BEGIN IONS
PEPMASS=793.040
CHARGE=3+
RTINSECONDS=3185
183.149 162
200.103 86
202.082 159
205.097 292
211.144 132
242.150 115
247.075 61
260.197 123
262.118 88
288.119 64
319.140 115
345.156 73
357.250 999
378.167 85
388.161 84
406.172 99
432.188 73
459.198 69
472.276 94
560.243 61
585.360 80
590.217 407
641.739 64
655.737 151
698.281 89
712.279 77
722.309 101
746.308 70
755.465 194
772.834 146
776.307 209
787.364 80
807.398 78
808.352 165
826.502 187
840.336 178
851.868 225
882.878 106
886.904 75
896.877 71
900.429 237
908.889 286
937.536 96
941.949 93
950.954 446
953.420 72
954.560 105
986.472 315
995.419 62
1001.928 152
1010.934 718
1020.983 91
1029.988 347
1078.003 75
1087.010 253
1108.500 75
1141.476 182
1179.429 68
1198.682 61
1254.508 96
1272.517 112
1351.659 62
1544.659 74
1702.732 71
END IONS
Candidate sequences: {"GFNSATGEYVDMIQAGILDPLK with a calcium ion in place of two protons (+37.947 Da) (unlocalised)": 0.90}
From protein: Mitochondrial heat shock protein 60-like protein (CTHT_0006080, G0RYB3)
Protein positions: 508-529
Taxon: Chaetomium thermophilum
Measured neutral mass: 2376.098 Da
Annotation:
- internal PL-CO, 183.15
- internal QA, 200.10
- internal NS, 202.08
- b2+, 205.10
- internal PL, 211.14
- internal IQ, 242.15
- y2+, 260.20
- internal FN, 262.12
- internal TGE, 288.12
- b3+, 319.14
- y3+, 357.25
- b4-H2O+, 388.16
- b4+, 406.17
- b5-H2O+, 459.20
- y4+, 472.28
- b6-H2O+, 560.24
- y5+, 585.36
- b8-H2O+, 746.31
- y7+, 755.47
- precursor-NH3+++, 787.36
- y14++, 807.40
- y8+, 826.50
- y16++, 900.43
- y9-NH3+, 937.54
- y17-H2O++, 941.95
- y17++, 950.95
- y9+, 954.56
- y18++, 986.47
- y19-H2O++, 1020.98
- y19++, 1029.99
- y20-H2O++, 1078.00
- y20++, 1087.01
- b11+, 1179.43
- y11+, 1198.68
- y12+, 1351.66

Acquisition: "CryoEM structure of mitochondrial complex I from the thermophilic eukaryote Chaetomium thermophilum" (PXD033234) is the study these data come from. This sample is of Thermochaetoides thermophila origin. enzyme=trypsin. Setup: Orbitrap Fusion Lumos, HCD.